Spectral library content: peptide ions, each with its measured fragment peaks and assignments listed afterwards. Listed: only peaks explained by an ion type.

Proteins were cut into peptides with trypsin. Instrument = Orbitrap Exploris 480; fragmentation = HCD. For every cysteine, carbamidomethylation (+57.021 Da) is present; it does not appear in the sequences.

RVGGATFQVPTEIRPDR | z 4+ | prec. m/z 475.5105
492.267|1000 [y8++],
120.081|862 [b2-NH3++],
542.304|490 [b6],
541.801|290 [y9++],
605.830|217 [y10++],
597.319|190 [y10-NH3++],
175.119|178 [y1],
817.431|169 [b8],
524.294|161 [b6-H2O],
101.071|104 [immonium Q],
441.259|101 [b5],
328.514|89 [y8+++],
328.695|85 [y5++],
443.736|76 [y7++],
214.118|65 [VGG internal],
276.134|64 [FQ internal],
514.311|61 [a6],
679.366|61 [y11++],
336.184|50 [b7-H2O++]
How sure: secure

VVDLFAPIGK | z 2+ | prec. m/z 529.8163
120.081|1000 [immonium F],
171.149|802 [a2],
860.490|710 [y8],
129.102|478 [y1-H2O],
147.113|461 [y1],
414.271|396 [y4],
339.203|260 [APIG internal],
314.170|254 [b3],
199.144|226 [b2],
130.086|206 [y1-NH3],
632.374|188 [y6]
How sure: secure

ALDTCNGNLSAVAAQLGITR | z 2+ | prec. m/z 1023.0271
1086.628|1000 [y11],
829.489|749 [y8],
999.593|466 [y10],
928.558|441 [y9],
1199.720|382 [y12],
758.450|360 [y7],
446.271|342 [y4],
1370.766|304 [y14],
687.414|277 [y6],
1484.814|260 [y15],
959.417|222 [b9],
559.353|206 [y5],
276.166|186 [y2],
1313.746|157 [y13],
300.156|125 [b3],
942.401|114 [b9-NH3],
829.313|110 [b8-NH3],
175.119|98 [y1],
1644.835|92 [y16],
846.337|91 [b8],
1014.010|77 [parent-H2O++],
732.297|74 [b7],
185.128|71 [b2],
157.133|68 [a2],
401.201|67 [b4],
675.274|61 [b6],
1099.474|61 [b11-H2O],
217.081|55 [DT internal],
715.271|50 [b7-NH3]
How sure: secure

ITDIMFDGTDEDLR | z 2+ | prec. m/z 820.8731
1067.466|1000 [y9],
330.166|813 [b3],
920.395|722 [y8],
1198.506|629 [y10],
805.368|368 [y7],
288.203|342 [y2],
197.128|333 [b2-H2O],
312.156|282 [b3-H2O],
215.139|248 [b2]
How sure: probable